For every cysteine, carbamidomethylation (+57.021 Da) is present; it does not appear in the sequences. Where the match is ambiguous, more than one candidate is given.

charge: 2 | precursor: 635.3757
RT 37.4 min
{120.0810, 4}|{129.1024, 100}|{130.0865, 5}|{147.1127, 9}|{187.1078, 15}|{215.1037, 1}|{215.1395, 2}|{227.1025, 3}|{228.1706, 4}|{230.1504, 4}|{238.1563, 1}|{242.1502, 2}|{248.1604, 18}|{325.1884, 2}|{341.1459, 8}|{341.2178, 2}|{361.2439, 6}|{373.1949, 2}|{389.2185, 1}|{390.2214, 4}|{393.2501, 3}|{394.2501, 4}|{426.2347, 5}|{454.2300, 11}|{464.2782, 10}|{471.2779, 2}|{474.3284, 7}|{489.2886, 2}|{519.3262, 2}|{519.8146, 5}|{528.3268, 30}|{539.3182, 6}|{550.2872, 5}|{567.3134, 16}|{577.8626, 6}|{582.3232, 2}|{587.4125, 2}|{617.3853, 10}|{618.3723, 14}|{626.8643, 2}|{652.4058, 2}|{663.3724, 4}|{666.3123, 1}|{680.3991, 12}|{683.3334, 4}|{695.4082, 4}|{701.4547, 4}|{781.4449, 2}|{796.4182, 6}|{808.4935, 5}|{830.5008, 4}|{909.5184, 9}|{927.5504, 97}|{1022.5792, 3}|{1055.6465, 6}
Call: DVKPENILITK (firm)
Modifications: none
Theoretical neutral mass: 1268.7340 Da
Intensity explained: 81%
Source protein: Cyclin-dependent kinase-like 1 (CDKL1, Q00532)
Residues: 126-136
Organism: Homo sapiens
Stretches of unproven order: none
Peak assignments:
y(1)-H2O: 129.10
y(1)-NH3: 130.09
y(1): 147.11
a(2): 187.11
b(2): 215.10
int. IT: 215.14
int. PE: 227.10
int. VK: 228.17
y(2)-H2O: 230.15
y(2): 248.16
b(3)-H2O: 325.19
int. PEN: 341.15
int. NIL: 341.22
y(3): 361.24
int. PENI: 454.23
y(8)++: 464.28
y(4): 474.33
y(9)-H2O++: 519.33
y(9)-NH3++: 519.81
y(9)++: 528.33
int. PENIL: 567.31
y(10)++: 577.86
y(5): 587.41
precursor-NH3++: 626.86
b(6)-NH3: 666.31
int. PENILI: 680.40
b(6): 683.33
y(6): 701.45
b(7): 796.42
y(7): 830.50
y(8): 927.55
b(9): 1022.58
y(9): 1055.65

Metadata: The sample material stems from Homo sapiens. Proteolytic enzyme: trypsin. Fragmentation = HCD.